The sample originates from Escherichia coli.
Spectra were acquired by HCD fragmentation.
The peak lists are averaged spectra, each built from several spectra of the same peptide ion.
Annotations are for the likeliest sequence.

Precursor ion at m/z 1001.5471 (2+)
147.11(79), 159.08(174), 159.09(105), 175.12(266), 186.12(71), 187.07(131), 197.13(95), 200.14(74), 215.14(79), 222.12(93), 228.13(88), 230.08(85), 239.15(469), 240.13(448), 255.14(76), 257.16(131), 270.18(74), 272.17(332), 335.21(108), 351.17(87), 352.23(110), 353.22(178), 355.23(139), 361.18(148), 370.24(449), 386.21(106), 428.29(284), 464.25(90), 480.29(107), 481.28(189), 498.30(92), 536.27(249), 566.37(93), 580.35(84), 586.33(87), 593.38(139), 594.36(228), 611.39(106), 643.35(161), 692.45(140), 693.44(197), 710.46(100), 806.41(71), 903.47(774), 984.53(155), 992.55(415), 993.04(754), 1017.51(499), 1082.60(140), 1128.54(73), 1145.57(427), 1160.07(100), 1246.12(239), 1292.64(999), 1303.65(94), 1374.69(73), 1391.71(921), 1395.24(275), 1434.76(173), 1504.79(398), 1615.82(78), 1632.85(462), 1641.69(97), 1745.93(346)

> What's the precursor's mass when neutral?
Evaluating 2 × (m/z − 1.00728) gives 2001.080 Da.

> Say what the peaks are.
y1 (175.12); internal LN-CO (200.14); internal LN (228.13); b2-H2O (239.15); b2-NH3 (240.13); y2-NH3 (255.14); b2 (257.16); y2 (272.17); b3-H2O (352.23); b3-NH3 (353.22); internal IQI (355.23); b3 (370.24); y3 (386.21); b4-H2O (480.29); b4-NH3 (481.28); b4 (498.30); y5 (586.33); b5-H2O (593.38); b5-NH3 (594.36); b5 (611.39); y6 (643.35); b6-H2O (692.45); b6-NH3 (693.44); b6 (710.46); y7 (806.41); y8 (903.47); y9 (1017.51); b9-NH3 (1082.60); y10-NH3 (1128.54); y10 (1145.57); y11 (1292.64); y12-NH3 (1374.69); y12 (1391.71); y13 (1504.79); y14-NH3 (1615.82); y14 (1632.85); y15 (1745.93)

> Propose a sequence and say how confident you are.
QKIQIVFQNPYGSLNPR
Probability: 99%